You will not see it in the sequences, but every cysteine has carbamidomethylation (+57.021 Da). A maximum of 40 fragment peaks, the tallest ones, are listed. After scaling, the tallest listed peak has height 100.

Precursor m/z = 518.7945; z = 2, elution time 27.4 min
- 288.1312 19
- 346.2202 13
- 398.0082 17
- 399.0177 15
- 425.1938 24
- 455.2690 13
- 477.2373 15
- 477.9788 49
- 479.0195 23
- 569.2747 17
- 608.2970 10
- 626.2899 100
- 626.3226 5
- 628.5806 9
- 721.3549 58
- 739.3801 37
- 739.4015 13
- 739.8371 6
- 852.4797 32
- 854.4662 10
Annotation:
  569.2747 y5
  626.2899 y6 +G
  739.3801 y7 +I
  852.4797 y8 +L
  608.2970 y6-H2O
Best match: LALIGDAAHR (90%)
Share of listed intensity explained: 40%
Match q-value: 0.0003
Protein: Ubiquinone biosynthesis monooxygenase COQ6, mitochondrial (COQ6, Q2KIL4)
Precursor neutral mass: 1035.574 Da
Residues whose order the peaks leave open: L1-A2, D6-R10

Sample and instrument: The sample material stems from Bos taurus. The study follows proteome changes across preimplantation development of bovine embryos produced in vivo in superovulated, inseminated donor cows. Pools of embryos at successive stages (8-12 cell, morula, compact morula, blastocyst in these runs) were compared by label-free spectral counting, with pairwise comparisons between consecutive stages. Protease: trypsin. The spectra were recorded on timsTOF Pro.